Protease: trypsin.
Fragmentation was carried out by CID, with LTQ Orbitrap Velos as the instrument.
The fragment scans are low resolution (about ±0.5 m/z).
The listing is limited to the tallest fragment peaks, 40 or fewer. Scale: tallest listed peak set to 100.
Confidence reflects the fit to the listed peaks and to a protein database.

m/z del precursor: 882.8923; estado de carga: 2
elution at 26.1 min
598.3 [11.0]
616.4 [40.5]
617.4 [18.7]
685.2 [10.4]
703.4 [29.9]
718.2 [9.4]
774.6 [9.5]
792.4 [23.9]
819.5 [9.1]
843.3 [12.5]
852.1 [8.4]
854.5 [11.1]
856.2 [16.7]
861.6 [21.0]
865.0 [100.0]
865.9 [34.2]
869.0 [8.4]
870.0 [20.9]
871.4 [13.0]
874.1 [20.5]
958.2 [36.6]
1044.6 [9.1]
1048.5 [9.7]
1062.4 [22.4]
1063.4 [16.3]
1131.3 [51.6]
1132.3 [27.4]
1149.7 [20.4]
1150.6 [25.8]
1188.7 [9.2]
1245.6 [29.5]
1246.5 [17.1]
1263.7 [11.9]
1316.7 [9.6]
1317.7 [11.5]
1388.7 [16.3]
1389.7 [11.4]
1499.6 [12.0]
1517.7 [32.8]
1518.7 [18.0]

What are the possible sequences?
(+42.01)-SATEAGGTDETSPAAETK, confident

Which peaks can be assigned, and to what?
* 616.4 = y6 or b7
* 1517.7 = b16
* 703.4 = y7
* 1245.6 = y13-H2O
* 1062.4 = b11
* 874.1 = parent-H2O++
* 1149.7 = y11 or b12
* 1518.7 = b16 13C
* 1388.7 = b15
* 1063.4 = b11 13C
* 1499.6 = b16-H2O
* 1263.7 = y13
* 1317.7 = b14
* 1389.7 = b15 13C
* 598.3 = b7-H2O
* 1048.5 = y10
* 1316.7 = y14-H2O
* 1188.7 = y12-H2O
* 1044.6 = b11-H2O

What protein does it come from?
ABC transporter permease (JK351_15420, A0A8T5D3Z3), residues 2 to 19.